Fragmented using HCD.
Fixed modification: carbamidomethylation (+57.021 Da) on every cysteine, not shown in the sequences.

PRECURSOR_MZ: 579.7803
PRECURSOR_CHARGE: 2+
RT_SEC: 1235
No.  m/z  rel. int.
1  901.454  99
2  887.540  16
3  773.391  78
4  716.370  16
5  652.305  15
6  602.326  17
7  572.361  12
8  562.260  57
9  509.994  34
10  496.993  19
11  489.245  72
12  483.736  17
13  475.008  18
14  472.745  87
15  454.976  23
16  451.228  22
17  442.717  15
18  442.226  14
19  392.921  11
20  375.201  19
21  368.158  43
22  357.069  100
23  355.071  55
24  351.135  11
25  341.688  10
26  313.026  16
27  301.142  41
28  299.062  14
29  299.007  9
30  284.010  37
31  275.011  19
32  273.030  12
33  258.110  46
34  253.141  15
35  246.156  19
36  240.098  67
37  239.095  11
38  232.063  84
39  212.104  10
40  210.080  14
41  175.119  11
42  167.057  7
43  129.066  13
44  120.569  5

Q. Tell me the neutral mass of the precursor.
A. 1157.546 Da, the result of (m/z minus 1.00728) times 2.

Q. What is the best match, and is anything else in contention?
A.
  EQQGNINEAR: secure

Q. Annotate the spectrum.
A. [(175.119, "y(1)"), (240.098, "b(2)-H2O"), (246.156, "y(2)"), (258.110, "b(2)"), (368.158, "b(3)-H2O"), (375.201, "y(3)"), (442.226, "y(8)-H2O^2"), (442.717, "y(8)-NH3^2"), (451.228, "y(8)^2"), (489.245, "y(4)"), (602.326, "y(5)"), (652.305, "b(6)-H2O"), (716.370, "y(6)"), (773.391, "y(7)"), (901.454, "y(8)")]

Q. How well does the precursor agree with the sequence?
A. The deviation from the calculated m/z of 579.7785 is +3.0 ppm.

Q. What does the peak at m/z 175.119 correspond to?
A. Ion y(1) is the peak at m/z 175.119: the last residue (R), charge 1+.